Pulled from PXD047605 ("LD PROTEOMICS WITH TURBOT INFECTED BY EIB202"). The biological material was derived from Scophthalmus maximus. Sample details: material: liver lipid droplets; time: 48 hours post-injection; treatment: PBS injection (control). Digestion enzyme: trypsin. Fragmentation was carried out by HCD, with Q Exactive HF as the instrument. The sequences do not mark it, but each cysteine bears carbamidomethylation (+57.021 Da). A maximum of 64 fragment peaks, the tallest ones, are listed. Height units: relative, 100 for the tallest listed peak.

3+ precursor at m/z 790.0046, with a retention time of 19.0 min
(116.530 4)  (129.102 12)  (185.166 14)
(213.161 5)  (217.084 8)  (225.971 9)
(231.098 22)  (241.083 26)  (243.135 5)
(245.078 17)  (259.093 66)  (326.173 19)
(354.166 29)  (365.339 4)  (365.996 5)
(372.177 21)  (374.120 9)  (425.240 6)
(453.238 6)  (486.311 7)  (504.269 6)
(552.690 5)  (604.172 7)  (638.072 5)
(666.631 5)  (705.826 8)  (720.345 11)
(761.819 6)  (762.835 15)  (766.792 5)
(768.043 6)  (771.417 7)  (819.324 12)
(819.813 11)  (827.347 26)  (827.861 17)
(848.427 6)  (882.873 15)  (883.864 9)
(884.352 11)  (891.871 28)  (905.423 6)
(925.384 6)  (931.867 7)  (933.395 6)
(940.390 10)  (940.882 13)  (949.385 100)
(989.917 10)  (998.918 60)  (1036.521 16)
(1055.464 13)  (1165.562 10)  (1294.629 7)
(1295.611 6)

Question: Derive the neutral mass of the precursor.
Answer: Mass (neutral) 2366.992 Da, computed as (m/z − 1.00728) × 3.

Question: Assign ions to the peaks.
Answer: 504.269 (y4), 720.345 (y6), 848.427 (y7), 1036.521 (y9), 1165.562 (y10), 762.835 (y13(2+)), 827.347 (y14(2+)), 891.871 (y15(2+)), 949.385 (y16(2+)), 998.918 (y17(2+)), 1055.464 (y18(2+)), 259.093 (b2), 372.177 (b3), 243.135 (y2-H2O), 882.873 (y15-H2O(2+)), 940.390 (y16-H2O(2+)), 940.882 (y16-NH3(2+)), 989.917 (y17-H2O(2+)), 241.083 (b2-H2O), 354.166 (b3-H2O), 453.238 (b4-H2O), 231.098 (a2), 185.166 (internal-IV-CO), 213.161 (internal-IV), 217.084 (internal-ES), 245.078 (internal-DE), 374.120 (internal-DEE)

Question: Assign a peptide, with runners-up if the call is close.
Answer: EEIVDEEDDEESTKTDKDEL - high, 99%

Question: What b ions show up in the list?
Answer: b2 and b3.

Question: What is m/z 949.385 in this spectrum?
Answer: m/z 949.385 is due to y16(2+), that is, the last 16 residues (DEEDDEESTKTDKDEL), charge 2+.

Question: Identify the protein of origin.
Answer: Endoplasmin (hsp90b1, A0A2U9BVA6), residues 865 to 884; number of other genes with the same peptide: 1.